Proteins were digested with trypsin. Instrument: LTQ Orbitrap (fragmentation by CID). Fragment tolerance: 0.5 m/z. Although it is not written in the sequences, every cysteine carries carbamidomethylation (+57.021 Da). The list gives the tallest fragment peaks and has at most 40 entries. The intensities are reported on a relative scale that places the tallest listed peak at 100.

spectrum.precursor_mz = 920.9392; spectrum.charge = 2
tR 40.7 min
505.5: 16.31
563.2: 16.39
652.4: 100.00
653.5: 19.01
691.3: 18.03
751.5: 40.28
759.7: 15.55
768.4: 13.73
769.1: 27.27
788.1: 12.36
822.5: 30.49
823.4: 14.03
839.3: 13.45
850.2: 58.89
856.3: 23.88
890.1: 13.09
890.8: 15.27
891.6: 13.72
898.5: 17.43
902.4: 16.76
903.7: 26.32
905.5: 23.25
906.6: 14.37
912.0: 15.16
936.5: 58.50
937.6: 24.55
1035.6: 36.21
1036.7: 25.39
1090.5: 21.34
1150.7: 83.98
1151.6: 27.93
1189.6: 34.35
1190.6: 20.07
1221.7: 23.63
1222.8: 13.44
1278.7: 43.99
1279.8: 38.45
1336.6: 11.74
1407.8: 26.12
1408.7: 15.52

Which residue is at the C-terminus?
Lysine (K).

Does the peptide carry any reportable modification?
No modifications to list.

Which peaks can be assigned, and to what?
505.5 y4, 652.4 y5 +F, 751.5 y6 +V, 822.5 y7 +A, 936.5 y8 +N, 1035.6 y9 +V, 1150.7 y10 +D, 1221.7 y11 +A, 1278.7 y12 +G, 1407.8 y13 +E, 768.4 y14++ +Q, 850.2 y15++ +Y, 563.2 b5, 691.3 b7 +GA, 905.5 b9 +DV, 1090.5 b11 +NA, 1189.6 b12 +V, 1336.6 b13 +F, 912.0 precursor-H2O++, 653.5 y5 iso1, 823.4 y7 iso1, 906.6 b9 iso1, 937.6 y8 iso1, 1036.7 y9 iso1, 1151.6 y10 iso1, 1190.6 b12 iso1, 1222.8 y11 iso1, 1279.8 y12 iso1, 1408.7 y13 iso1

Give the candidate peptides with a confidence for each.
1) AAYQEGADVNAVFEQTK, probability 99%

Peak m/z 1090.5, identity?
The ion b11 accounts for m/z 1090.5: the first 11 residues (AAYQEGADVNA), charge 1+.

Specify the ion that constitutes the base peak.
The m/z 652.4 peak is y5, meaning the last 5 residues (FEQTK), charge 1+.